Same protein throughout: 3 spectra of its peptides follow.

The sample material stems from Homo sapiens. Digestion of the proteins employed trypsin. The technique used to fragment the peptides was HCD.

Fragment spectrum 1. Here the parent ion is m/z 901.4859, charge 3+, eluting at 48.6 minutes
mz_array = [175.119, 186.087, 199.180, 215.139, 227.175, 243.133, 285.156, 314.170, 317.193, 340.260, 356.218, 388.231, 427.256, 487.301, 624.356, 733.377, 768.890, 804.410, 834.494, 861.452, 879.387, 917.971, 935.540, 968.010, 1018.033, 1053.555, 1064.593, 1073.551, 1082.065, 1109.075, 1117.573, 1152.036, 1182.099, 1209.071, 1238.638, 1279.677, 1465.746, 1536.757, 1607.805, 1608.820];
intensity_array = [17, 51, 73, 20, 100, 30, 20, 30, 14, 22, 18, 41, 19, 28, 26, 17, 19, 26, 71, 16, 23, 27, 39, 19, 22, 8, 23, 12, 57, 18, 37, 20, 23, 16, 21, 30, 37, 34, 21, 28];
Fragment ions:
m/z 175.119: y1 +R
m/z 317.193: y3 +AA
m/z 388.231: y4 +A
m/z 487.301: y5 +V
m/z 624.356: y6 +H
m/z 834.494: y8 +PL
m/z 935.540: y9 +T
m/z 1064.593: y10 +E
m/z 1279.677: y12 +SQ
m/z 1465.746: y14 +GE
m/z 733.377: y14^2
m/z 1536.757: y15 +A
m/z 768.890: y15^2
m/z 1607.805: y16 +A
m/z 804.410: y16^2
m/z 917.971: y18^2 +NL
m/z 1018.033: y20^2 +TV
m/z 1053.555: y21^2 +A
m/z 1082.065: y22^2 +G
m/z 1117.573: y23^2 +A
m/z 1182.099: y24^2 +E
m/z 1238.638: y25^2 +L
m/z 227.175: b2 +LL
m/z 340.260: b3 +L
m/z 1073.551: y22-NH3^2
m/z 1109.075: y23-NH3^2
m/z 199.180: a2
m/z 215.139: internal LE-CO
m/z 243.133: internal LE
m/z 314.170: internal LEA
m/z 356.218: internal LLE
m/z 427.256: internal LLEA
m/z 1608.820: y16 M+1
Peptide matches:
  LLLEAGATVNLAAGESQETPLHVAAAR (0.99)

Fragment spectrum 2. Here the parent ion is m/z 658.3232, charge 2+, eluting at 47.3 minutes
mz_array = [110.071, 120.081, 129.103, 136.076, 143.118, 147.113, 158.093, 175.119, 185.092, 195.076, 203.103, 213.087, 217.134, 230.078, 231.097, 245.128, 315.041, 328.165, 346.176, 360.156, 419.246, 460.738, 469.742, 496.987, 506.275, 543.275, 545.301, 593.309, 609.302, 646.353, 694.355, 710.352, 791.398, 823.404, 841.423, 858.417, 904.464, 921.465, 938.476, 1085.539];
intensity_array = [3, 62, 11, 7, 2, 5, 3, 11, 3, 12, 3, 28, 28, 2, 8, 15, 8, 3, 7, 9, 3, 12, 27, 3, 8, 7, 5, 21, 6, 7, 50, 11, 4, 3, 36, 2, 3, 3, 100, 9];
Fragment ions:
m/z 175.119: y1 +R
m/z 419.246: y3 +ML
m/z 506.275: y4 +S
m/z 593.309: y5 +S
m/z 694.355: y6 +T
m/z 841.423: y7 +F
m/z 938.476: y8 +P
m/z 469.742: y8^2
m/z 1085.539: y9 +F
m/z 543.275: y9^2
m/z 231.097: b2 +ET
m/z 158.093: y1-NH3
m/z 460.738: y8-H2O^2
m/z 213.087: b2-H2O
m/z 360.156: b3-H2O
m/z 203.103: a2
m/z 217.134: internal FP-CO
m/z 245.128: internal FP
m/z 328.165: internal TFP-H2O
m/z 346.176: internal TFP
m/z 120.081: immonium F
Peptide matches:
  ETFPFTSSMLR (0.99)

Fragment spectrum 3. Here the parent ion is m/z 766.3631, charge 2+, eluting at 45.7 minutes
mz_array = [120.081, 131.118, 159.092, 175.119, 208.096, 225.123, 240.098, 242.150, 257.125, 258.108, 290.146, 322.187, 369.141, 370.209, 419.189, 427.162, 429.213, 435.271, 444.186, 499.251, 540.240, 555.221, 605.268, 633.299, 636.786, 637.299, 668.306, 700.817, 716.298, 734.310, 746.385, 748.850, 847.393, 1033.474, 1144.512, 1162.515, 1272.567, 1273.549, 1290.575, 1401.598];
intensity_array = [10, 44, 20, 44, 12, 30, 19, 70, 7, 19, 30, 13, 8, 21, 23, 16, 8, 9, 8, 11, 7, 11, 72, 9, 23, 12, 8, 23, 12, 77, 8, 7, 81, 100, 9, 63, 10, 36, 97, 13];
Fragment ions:
m/z 175.119: y1 +R
m/z 290.146: y2 +D
m/z 419.189: y3 +E
m/z 605.268: y4 +W
m/z 734.310: y5 +E
m/z 847.393: y6 +L
m/z 1033.474: y7 +W
m/z 1162.515: y8 +E
m/z 1290.575: y9 +Q
m/z 242.150: b2 +LQ
m/z 370.209: b3 +Q
m/z 499.251: b4 +E
m/z 716.298: y5-H2O
m/z 1144.512: y8-H2O
m/z 1272.567: y9-H2O
m/z 1273.549: y9-NH3
m/z 636.786: y9-H2O^2
m/z 1401.598: y10-NH3
m/z 700.817: y10-H2O^2
m/z 225.123: b2-NH3
m/z 668.306: b5-NH3
m/z 240.098: internal QE-H2O
m/z 257.125: internal QQ
m/z 258.108: internal QE
m/z 429.213: internal EWL
m/z 444.186: internal QEW
m/z 159.092: immonium W
Peptide matches:
  LQQEWLEWEDR (0.99)

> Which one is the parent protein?
Ankyrin repeat and SOCS box protein 16 (ASB16, Q96NS5).

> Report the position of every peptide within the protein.
ETFPFTSSMLR (4-14), LQQEWLEWEDR (18-28), LLLEAGATVNLAAGESQETPLHVAAAR (194-220).

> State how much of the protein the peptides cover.
Out of 453 residues, 49; that is 11%.